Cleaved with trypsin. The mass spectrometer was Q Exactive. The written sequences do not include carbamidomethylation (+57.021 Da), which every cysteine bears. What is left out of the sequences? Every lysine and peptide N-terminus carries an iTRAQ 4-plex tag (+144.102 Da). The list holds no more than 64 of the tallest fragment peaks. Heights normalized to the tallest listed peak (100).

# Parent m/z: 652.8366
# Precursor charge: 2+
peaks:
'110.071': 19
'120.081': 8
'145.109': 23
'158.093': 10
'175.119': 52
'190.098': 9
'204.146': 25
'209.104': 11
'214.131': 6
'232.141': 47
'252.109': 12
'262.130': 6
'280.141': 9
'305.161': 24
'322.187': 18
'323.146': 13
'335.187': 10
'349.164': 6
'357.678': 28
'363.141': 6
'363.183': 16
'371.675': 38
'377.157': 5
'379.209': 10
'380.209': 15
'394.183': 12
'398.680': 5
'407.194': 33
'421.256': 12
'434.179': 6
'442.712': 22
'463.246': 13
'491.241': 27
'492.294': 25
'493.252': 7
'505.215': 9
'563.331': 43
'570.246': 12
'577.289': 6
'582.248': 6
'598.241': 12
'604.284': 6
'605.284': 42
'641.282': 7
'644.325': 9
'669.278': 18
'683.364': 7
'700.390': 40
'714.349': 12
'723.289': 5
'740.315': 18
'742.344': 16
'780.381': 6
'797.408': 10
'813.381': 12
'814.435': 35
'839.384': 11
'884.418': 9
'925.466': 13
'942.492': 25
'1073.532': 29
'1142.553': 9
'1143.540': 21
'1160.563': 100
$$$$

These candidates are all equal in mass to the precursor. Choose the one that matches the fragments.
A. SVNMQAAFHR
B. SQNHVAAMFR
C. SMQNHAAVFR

Answer: C

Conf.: confident, 99%
Fragment ions: 175.119 y1, 232.141 b1, 563.331 y5, 605.284 b4, 700.390 y6, 371.675 b5++, 814.435 y7, 407.194 b6++, 1073.532 y9, 491.241 b3, 942.492 y8, 492.294 y4, 204.146 a1, 305.161 y2-NH3, 145.109 tag ion, 442.712 b7++, 110.071 Imm-H, 322.187 y2, 742.344 b5, 363.183 b2, 925.466 y8-NH3, 463.246 a3, 323.146 internal-NHA, 813.381 b6, 394.183 internal-NHAA, 714.349 a5, 252.109 internal-NH, 421.256 y3, 209.104 internal-HA, 797.408 y7-NH3, 379.209 internal-HAAV, 158.093 y1-NH3, 335.187 a2, 884.418 b7, 644.325 p-NH3++, 280.141 internal-HAA, 120.081 Imm-F, 683.364 y6-NH3, 577.289 a4, 398.680 b6-NH3++